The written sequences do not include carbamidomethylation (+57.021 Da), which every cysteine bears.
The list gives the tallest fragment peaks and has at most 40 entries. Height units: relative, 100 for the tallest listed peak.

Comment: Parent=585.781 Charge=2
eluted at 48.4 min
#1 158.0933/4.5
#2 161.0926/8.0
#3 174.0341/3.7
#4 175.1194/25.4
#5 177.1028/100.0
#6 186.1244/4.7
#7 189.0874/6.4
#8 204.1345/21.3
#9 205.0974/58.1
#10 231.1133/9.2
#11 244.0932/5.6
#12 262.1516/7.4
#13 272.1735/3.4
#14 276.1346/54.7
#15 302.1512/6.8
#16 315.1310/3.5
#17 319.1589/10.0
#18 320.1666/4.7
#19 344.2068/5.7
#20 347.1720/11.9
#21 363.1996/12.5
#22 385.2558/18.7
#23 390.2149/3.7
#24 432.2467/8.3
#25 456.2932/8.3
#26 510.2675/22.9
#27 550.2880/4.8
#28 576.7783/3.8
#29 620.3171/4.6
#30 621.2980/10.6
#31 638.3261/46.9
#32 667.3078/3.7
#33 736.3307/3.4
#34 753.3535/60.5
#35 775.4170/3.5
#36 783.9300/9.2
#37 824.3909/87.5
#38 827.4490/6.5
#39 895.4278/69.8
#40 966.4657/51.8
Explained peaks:
m/z 175.1194: y1 +R
m/z 262.1516: y2 +S
m/z 363.1996: y3 +T
m/z 510.2675: y4 +F
m/z 638.3261: y5 +Q
m/z 753.3535: y6 +D
m/z 824.3909: y7 +A
m/z 895.4278: y8 +A
m/z 966.4657: y9 +A
m/z 205.0974: b2 +GF
m/z 276.1346: b3 +A
m/z 347.1720: b4 +A
m/z 158.0933: y1-17
m/z 620.3171: y5-18
m/z 621.2980: y5-17
m/z 736.3307: y6-17
m/z 177.1028: a2
m/z 576.7783: precursor-18^2
m/z 161.0926: internal-TS-28
m/z 189.0874: internal-TS
m/z 244.0932: internal-DQ
m/z 315.1310: internal-ADQ
Peptide: GFAAADQFTSR
Match confidence: high
Modifications: none
Chemical formula: C51H75N15O17
Monoisotopic mass: 1169.5465 Da
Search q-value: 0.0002
Protein: Uncharacterized protein (CHLRE_06g303700v5, A0A2K3DR63)
Neutral mass: 1169.547 Da

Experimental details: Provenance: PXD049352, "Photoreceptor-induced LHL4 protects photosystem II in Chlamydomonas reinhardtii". Species: Chlamydomonas reinhardtii. Enzymatic digestion was performed using trypsin. Tandem mass spectra were obtained on Orbitrap Exploris 480.